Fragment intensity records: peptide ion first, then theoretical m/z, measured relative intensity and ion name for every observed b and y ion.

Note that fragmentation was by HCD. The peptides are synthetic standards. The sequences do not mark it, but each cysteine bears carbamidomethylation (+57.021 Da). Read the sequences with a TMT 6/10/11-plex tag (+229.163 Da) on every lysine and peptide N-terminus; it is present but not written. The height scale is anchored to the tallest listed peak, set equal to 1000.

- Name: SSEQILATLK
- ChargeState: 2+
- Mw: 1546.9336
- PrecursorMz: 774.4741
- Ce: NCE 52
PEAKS
mz=317.2022 abundance=550 ann=b1
mz=376.2757 abundance=150 ann=y1
mz=404.2343 abundance=430 ann=b2
mz=489.3598 abundance=80 ann=y2
mz=533.2769 abundance=1000 ann=b3
mz=590.4075 abundance=30 ann=y3
mz=661.3354 abundance=830 ann=b4
mz=661.4446 abundance=30 ann=y4
mz=774.4195 abundance=150 ann=b5
mz=887.5035 abundance=50 ann=b6

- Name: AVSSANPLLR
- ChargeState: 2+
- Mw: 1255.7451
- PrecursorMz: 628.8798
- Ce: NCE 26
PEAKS
mz=175.1190 abundance=820 ann=y1
mz=288.2030 abundance=60 ann=y2
mz=301.2073 abundance=590 ann=b1
mz=400.2757 abundance=440 ann=b2
mz=401.2871 abundance=40 ann=y3
mz=429.2456 abundance=140 ann=y8++
mz=487.3078 abundance=160 ann=b3
mz=498.3398 abundance=180 ann=y4
mz=574.3398 abundance=100 ann=b4
mz=612.3828 abundance=80 ann=y5
mz=645.3769 abundance=180 ann=b5
mz=683.4199 abundance=70 ann=y6
mz=759.4199 abundance=1000 ann=b6
mz=770.4519 abundance=180 ann=y7
mz=856.4726 abundance=50 ann=b7
mz=857.4839 abundance=620 ann=y8
mz=956.5524 abundance=540 ann=y9
mz=969.5566 abundance=330 ann=b8
mz=1082.6407 abundance=430 ann=b9

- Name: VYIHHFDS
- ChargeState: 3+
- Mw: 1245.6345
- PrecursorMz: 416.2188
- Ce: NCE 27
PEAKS
mz=106.0499 abundance=415 ann=y1
mz=221.0768 abundance=208 ann=y2
mz=321.6352 abundance=57 ann=y5++
mz=329.2386 abundance=396 ann=b1
mz=371.7261 abundance=132 ann=b4++
mz=440.2556 abundance=925 ann=b5++
mz=492.3019 abundance=774 ann=b2
mz=505.2041 abundance=38 ann=y4
mz=513.7898 abundance=264 ann=b6++
mz=571.3032 abundance=1000 ann=b7++
mz=605.3860 abundance=359 ann=b3
mz=642.2631 abundance=151 ann=y5
mz=742.4449 abundance=944 ann=b4

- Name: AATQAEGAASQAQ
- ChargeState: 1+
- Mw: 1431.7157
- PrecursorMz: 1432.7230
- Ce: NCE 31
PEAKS
mz=147.0764 abundance=20 ann=y1
mz=218.1135 abundance=30 ann=y2
mz=301.2073 abundance=230 ann=b1
mz=372.2444 abundance=330 ann=b2
mz=433.2041 abundance=40 ann=y4
mz=473.2921 abundance=320 ann=b3
mz=504.2412 abundance=30 ann=y5
mz=601.3507 abundance=600 ann=b4
mz=672.3878 abundance=570 ann=b5
mz=761.3424 abundance=40 ann=y8
mz=801.4304 abundance=930 ann=b6
mz=832.3795 abundance=30 ann=y9
mz=858.4518 abundance=610 ann=b7
mz=929.4890 abundance=1000 ann=b8
mz=1000.5261 abundance=810 ann=b9
mz=1061.4858 abundance=30 ann=y11
mz=1087.5581 abundance=360 ann=b10
mz=1215.6167 abundance=420 ann=b11
mz=1286.6538 abundance=380 ann=b12

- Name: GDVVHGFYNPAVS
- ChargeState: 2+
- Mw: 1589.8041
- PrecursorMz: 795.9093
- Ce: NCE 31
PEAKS
mz=205.1183 abundance=40 ann=y2
mz=373.2082 abundance=180 ann=y4
mz=397.7216 abundance=340 ann=b6++
mz=402.2186 abundance=40 ann=b2
mz=471.2558 abundance=290 ann=b7++
mz=487.2511 abundance=20 ann=y5
mz=501.2870 abundance=150 ann=b3
mz=552.7874 abundance=220 ann=b8++
mz=600.3555 abundance=200 ann=b4
mz=609.8089 abundance=1000 ann=b9++
mz=650.3144 abundance=10 ann=y6
mz=658.3353 abundance=360 ann=b10++
mz=693.8538 abundance=380 ann=b11++
mz=737.4144 abundance=150 ann=b5
mz=743.3880 abundance=60 ann=b12++
mz=794.4358 abundance=70 ann=b6
mz=941.5042 abundance=70 ann=b7
mz=1104.5675 abundance=40 ann=b8
mz=1218.6105 abundance=100 ann=b9

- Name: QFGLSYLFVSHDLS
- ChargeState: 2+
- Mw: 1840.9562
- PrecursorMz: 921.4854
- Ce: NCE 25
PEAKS
mz=110.0706 abundance=40 ann=imm H
mz=358.2288 abundance=40 ann=b1
mz=471.2198 abundance=160 ann=y4
mz=505.2972 abundance=20 ann=b2
mz=558.2518 abundance=290 ann=y5
mz=562.3187 abundance=10 ann=b3
mz=657.3203 abundance=80 ann=y6
mz=675.4027 abundance=40 ann=b4
mz=754.9086 abundance=100 ann=b11++
mz=762.4348 abundance=20 ann=b5
mz=804.3887 abundance=60 ann=y7
mz=812.4221 abundance=1000 ann=b12++
mz=868.9641 abundance=950 ann=b13++
mz=917.4727 abundance=20 ann=y8
mz=925.4981 abundance=60 ann=b6
mz=1038.5822 abundance=110 ann=b7
mz=1185.6505 abundance=110 ann=b8
mz=1284.7190 abundance=170 ann=b9
mz=1371.7510 abundance=80 ann=b10